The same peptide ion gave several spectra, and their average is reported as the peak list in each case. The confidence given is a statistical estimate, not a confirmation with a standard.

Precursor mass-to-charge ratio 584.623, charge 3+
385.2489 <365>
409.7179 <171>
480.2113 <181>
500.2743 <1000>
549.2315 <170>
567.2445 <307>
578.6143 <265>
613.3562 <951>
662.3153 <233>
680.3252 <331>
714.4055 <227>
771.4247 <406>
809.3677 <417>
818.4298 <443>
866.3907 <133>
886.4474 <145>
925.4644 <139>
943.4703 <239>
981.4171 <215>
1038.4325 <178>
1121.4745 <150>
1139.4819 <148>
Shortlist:
1. SPSHASLEGDGTLDLPR: 0.99
Explained intensity: 91%
Backbone bonds with an ion: 10 of 16
Fragment annotation:
385.2489: y3
480.2113: b5
500.2743: y4
549.2315: b6-H2O
567.2445: b6
578.6143: prec-H2O³⁺
613.3562: y5
662.3153: b7-H2O
680.3252: b7
714.4055: y6
771.4247: y7
809.3677: b8
866.3907: b9
886.4474: y8
925.4644: y9-H2O
943.4703: y9
981.4171: b10
1038.4325: b11
1121.4745: b12-H2O
1139.4819: b12

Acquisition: The material is from Zea mays. Precursor fragmentation: CID.